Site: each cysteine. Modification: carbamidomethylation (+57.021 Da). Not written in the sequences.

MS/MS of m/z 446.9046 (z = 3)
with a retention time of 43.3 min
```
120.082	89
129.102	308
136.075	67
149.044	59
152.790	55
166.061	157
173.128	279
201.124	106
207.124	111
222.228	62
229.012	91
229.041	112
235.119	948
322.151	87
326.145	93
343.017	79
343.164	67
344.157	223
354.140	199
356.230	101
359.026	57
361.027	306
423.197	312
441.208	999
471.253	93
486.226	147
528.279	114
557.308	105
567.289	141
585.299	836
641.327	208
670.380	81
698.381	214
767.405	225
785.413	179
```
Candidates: {"KGAVDGGLSIPHST": "99%"}
Modified residues: none; Chemical formula: C57H95N17O20; Precursor mass error: -1.5 ppm; Share of listed intensity explained: 74%; Precursor neutral mass: 1337.692 Da; Stretches of unproven order: K1-V4, H12-T14
Labelled peaks:
173.128 int. LS-CO
201.124 int. LS
207.124 int. PH-CO
235.119 int. PH
322.151 int. PHS
326.145 y3-H2O
343.164 int. GAVD
344.157 y3
356.230 b4
423.197 y4-H2O
441.208 y4
471.253 b5
528.279 b6
557.308 a7
567.289 b7-H2O
585.299 b7
641.327 y6
698.381 b8
767.405 b9-H2O
785.413 b9

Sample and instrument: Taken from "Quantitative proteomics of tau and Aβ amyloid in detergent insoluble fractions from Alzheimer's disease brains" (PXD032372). Taxonomy: Homo sapiens. Conditions of this sample: material: frontal cortex; clinical group: Alzheimer's disease. Protease for the digest: Lys-N. The spectra come from Orbitrap Eclipse, and fragmentation was by HCD.